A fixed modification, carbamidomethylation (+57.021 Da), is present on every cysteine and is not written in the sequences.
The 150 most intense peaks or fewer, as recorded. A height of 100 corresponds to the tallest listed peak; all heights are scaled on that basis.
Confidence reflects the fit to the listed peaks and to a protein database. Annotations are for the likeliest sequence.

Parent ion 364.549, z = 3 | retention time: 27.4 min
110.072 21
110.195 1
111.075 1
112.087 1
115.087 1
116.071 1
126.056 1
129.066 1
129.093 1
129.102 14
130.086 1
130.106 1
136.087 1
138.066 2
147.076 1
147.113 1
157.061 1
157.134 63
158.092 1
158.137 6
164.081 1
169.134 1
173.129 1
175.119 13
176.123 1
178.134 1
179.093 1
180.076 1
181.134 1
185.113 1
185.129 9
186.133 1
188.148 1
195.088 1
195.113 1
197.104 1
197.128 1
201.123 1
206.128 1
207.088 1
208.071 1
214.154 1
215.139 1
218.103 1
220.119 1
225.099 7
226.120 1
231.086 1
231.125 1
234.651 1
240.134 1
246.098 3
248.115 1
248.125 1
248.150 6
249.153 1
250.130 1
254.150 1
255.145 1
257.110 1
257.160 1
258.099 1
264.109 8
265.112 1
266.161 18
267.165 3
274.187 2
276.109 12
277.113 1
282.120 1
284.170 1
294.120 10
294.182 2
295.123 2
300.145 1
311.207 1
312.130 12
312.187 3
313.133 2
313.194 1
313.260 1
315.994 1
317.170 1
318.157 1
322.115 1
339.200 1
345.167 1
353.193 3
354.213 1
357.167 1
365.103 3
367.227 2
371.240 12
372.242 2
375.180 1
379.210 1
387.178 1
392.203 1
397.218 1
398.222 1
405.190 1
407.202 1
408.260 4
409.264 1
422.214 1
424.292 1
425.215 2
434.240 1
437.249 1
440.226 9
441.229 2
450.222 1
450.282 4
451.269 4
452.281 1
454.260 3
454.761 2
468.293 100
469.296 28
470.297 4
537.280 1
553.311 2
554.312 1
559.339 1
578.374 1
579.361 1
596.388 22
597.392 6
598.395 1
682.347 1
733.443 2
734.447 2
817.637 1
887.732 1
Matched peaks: 175.119 [y1 +R] | 274.187 [y2 +V] | 371.240 [y3 +P] | 468.293 [y4 +P] | 234.651 [y4²⁺] | 596.388 [y5 +K] | 733.443 [y6 +H] | 367.227 [y6²⁺] | 454.260 [y8²⁺ +SS] | 185.129 [b2 +AL] | 158.092 [y1-NH3] | 257.160 [y2-NH3] | 354.213 [y3-NH3] | 450.282 [y4-H2O] | 451.269 [y4-NH3] | 579.361 [y5-NH3] | 254.150 [b3-H2O] | 157.134 [a2] | 169.134 [int. PV-CO] | 173.129 [int. LS-CO] | 195.113 [int. PP] | 197.104 [int. SH-CO] | 197.128 [int. PV] | 201.123 [int. LS] | 207.088 [int. SH-H2O] | 225.099 [int. SH] | 266.161 [int. HK] | 294.120 [int. SSH-H2O] | 294.182 [int. PPV] | 312.130 [int. SSH] | 353.193 [int. SHK] | 425.215 [int. LSSH] | 440.226 [int. SSHK] | 110.072 [Imm-H] | 112.087 [Imm-R-NH3] | 111.075 [Imm-H+i] | 158.137 [a2+i] | 176.123 [y1+i] | 186.133 [b2+i] | 267.165 [int. HK+i] | 295.123 [int. SSH-H2O+i] | 313.133 [int. SSH+i] | 372.242 [y3+i] | 441.229 [int. SSHK+i] | 454.761 [y8²⁺+i] | 469.296 [y4+i] | 470.297 [y4+2i] | 597.392 [y5+i] | 598.395 [y5+2i] | 734.447 [y6+i]
Call: ALSSHKPPVR
Probability correct: 99%
PTMs: none; Elemental formula: C48H82N16O13; Explained intensity: 80%; Species: Homo sapiens

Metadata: Sample species: Homo sapiens. Which fragmentation method? HCD.